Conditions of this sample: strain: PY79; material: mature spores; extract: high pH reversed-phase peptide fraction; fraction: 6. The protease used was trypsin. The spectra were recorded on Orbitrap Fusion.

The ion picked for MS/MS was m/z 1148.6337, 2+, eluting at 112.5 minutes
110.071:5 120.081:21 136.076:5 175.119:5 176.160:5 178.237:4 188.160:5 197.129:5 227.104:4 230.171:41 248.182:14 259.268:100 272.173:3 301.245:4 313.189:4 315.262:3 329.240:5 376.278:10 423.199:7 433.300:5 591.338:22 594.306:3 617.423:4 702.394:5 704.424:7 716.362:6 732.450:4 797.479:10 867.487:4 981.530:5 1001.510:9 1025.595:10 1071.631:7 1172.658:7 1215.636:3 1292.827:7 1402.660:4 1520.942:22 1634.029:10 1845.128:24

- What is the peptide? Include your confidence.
  (tmt)-VFN(deam)LYNPFPEIDIAGK(tmt) [98%]

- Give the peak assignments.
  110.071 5 ?
120.081 21 immonium F
136.076 5 immonium Y
175.119 5 ?
176.160 5 ?
178.237 4 ?
188.160 5 ?
197.129 5 ?
227.104 4 ?
230.171 41 intact tag
248.182 14 ?
259.268 100 ?
272.173 3 ?
301.245 4 a1
313.189 4 ?
315.262 3 ?
329.240 5 b1
376.278 10 y1
423.199 7 ?
433.300 5 y2
591.338 22 b3
594.306 3 ?
617.423 4 y4
702.394 5 ?
704.424 7 b4
716.362 6 ?
732.450 4 y5
797.479 10 ?
867.487 4 b5
981.530 5 b6
1001.510 9 ?
1025.595 10 ?
1071.631 7 y8
1172.658 7 ?
1215.636 3 ?
1292.827 7 ?
1402.660 4 ?
1520.942 22 ?
1634.029 10 ?
1845.128 24 ?

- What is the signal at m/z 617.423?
  The identity of the m/z 617.423 peak is y4: the last 4 residues (IAGK), charge 1+.

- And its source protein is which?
  Spore germination lipase LipC (lipC, P42969), residues 133 to 148.

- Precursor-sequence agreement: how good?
  The calculated value is m/z 1148.6351, and the resulting error is -1.2 ppm.